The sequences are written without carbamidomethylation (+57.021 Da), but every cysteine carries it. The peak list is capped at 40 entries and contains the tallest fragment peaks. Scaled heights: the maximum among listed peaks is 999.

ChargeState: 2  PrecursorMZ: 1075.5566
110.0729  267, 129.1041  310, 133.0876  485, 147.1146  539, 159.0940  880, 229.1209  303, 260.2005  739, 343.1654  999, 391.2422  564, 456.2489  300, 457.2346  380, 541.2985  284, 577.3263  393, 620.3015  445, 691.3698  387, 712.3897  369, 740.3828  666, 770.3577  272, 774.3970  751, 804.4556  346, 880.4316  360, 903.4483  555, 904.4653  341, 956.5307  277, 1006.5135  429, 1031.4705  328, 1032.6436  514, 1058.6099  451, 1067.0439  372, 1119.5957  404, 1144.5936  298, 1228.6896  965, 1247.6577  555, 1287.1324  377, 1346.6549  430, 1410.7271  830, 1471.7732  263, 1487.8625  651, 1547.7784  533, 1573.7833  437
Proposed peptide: LNDLFHYQLSDINWMLK
Probability correct: 99%
Competing matches: none found
Formula: C100H148N24O27S | Theoretical neutral mass: 2149.0666 Da | Explained intensity: 70% | Backbone bonds with an ion: 13 of 16 | Observed mass: 2149.099 Da | Residues the ladder does not order: L1-D3, S10-D11
Annotated peaks:
110.0729  267 [imm(H)], 129.1041  310 [y1-H2O], 133.0876  485 [?], 147.1146  539 [y1], 159.0940  880 [imm(W)], 229.1209  303 [int DL], 260.2005  739 [y2], 343.1654  999 [b3], 391.2422  564 [y3], 456.2489  300 [b4], 457.2346  380 [?], 541.2985  284 [?], 577.3263  393 [y4], 620.3015  445 [?], 691.3698  387 [y5], 712.3897  369 [a6], 740.3828  666 [b6], 770.3577  272 [?], 774.3970  751 [y12(2+)], 804.4556  346 [y6], 880.4316  360 [b14(2+)], 903.4483  555 [b7], 904.4653  341 [y14(2+)], 956.5307  277 [?], 1006.5135  429 [y8], 1031.4705  328 [?], 1032.6436  514 [?], 1058.6099  451 [?], 1067.0439  372 [precursor-NH3(2+)], 1119.5957  404 [y9], 1144.5936  298 [b9], 1228.6896  965 [?], 1247.6577  555 [y10], 1287.1324  377 [?], 1346.6549  430 [b11], 1410.7271  830 [y11], 1471.7732  263 [?], 1487.8625  651 [?], 1547.7784  533 [y12], 1573.7833  437 [b13]

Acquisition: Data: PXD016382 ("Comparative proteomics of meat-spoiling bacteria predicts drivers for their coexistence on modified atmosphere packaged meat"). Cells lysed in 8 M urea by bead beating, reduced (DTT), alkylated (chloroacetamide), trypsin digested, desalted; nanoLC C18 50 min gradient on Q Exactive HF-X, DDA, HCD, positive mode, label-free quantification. Sample conditions: material: bacterial cells; medium: meat simulation medium; time: exponential growth phase. Proteins were digested with trypsin. Spectra were acquired by HCD fragmentation; the instrument was Q Exactive HF-X.